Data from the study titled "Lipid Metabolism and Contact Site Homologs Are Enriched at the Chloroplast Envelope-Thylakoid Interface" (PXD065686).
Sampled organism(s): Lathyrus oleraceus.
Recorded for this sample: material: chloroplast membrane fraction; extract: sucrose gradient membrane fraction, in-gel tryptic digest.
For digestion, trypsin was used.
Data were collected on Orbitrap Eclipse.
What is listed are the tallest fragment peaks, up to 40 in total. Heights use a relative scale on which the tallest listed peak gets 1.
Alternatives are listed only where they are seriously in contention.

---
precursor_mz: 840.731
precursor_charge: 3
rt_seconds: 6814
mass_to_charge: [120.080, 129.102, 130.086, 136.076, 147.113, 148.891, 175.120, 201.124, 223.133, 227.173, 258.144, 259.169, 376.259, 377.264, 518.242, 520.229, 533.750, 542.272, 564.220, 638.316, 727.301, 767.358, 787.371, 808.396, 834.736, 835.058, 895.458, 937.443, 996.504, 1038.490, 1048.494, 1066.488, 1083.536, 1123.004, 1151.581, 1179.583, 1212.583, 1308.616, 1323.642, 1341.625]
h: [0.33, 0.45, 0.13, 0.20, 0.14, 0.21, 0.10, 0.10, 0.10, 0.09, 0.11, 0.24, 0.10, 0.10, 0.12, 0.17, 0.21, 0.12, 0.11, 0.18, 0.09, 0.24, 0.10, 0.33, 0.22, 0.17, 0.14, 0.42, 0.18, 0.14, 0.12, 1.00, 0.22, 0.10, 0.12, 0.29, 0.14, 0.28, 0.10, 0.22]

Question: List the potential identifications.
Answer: RPIYYDEEIEESTKETFNEK [almost certain]

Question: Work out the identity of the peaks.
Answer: 1066.49 = b8; 129.10 = y1-H2O; 937.44 = b7; 808.40 = b6; 120.08 = immonium F; 1179.58 = b9; 1308.62 = b10; 767.36 = y6; 1341.63 = y11; 1083.54 = y9; 834.74 = precursor-H2O 3+; 533.75 = b8 2+; 136.08 = immonium Y; 996.50 = y8; 638.32 = y5; 835.06 = precursor-NH3 3+; 895.46 = y7; 147.11 = y1; 1038.49 = a8; 1212.58 = y10; 130.09 = y1-NH3; 542.27 = y9 2+; 1048.49 = b8-H2O; 1151.58 = a9; 258.14 = y2-H2O; 175.12 = b3-H2O 2+

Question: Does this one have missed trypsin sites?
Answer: Missed cleavages: 1; C-terminal to K14.